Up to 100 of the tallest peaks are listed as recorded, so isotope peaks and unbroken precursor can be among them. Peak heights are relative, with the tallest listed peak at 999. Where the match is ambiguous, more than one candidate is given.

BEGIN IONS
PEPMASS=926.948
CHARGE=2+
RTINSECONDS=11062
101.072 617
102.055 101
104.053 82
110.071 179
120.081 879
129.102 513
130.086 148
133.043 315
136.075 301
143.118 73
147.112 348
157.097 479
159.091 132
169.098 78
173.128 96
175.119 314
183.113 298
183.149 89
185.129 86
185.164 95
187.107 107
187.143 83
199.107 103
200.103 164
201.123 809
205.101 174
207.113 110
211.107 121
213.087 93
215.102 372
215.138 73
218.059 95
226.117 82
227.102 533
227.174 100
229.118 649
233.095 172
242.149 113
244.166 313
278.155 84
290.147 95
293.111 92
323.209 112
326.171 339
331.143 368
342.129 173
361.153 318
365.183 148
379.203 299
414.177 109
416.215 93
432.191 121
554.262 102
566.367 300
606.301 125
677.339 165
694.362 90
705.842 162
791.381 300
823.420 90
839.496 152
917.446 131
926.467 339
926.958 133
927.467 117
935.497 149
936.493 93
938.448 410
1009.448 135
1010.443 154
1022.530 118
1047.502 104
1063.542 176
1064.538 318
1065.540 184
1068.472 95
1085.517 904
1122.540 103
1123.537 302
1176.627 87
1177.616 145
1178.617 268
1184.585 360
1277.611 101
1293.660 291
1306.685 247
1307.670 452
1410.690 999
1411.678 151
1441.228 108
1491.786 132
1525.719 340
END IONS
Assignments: 1410.690 is y12, 1085.517 is y9, 120.081 is imm. F, 201.123 is a2, 229.118 is b2, 938.448 is y8, 331.143 is int. GC(cam)L, 1184.585 is y10, 1525.719 is y13, 326.171 is int. PEV, 133.043 is imm. C(cam), 175.119 is y1, 791.381 is y7, 342.129 is int. DPE, 677.339 is y6, 705.842 is y12^2+, 606.301 is y5, 211.107 is b2-H2O, 432.191 is int. TGC(cam)L, 102.055 is a1
Rank 1: EVVDPEVFFNATGC(cam)LR (high)
Cleavages seen: 10 of 15; Source protein: Plakophilin-1 (PKP1, Q13835); Position in protein: 396-411; Protein's organism: Homo sapiens; Precursor neutral mass: 1851.881 Da; Order not shown by the fragments: E1-V2, P5-E6, T12-L15

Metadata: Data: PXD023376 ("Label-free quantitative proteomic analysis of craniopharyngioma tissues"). Sample from Homo sapiens. Frozen tumor tissue digested with trypsin; label-free nanoLC-MS/MS on Ultimate 3000 RSLC with EASY-Spray C18 50 cm column coupled to Q Exactive Plus, data-dependent top-15 HCD acquisition. Conditions of this sample: material: tumor tissue; clinical group: papillary craniopharyngioma. The protein sample was treated with trypsin for digestion. Mass spectrometer Q Exactive Plus, fragmentation HCD.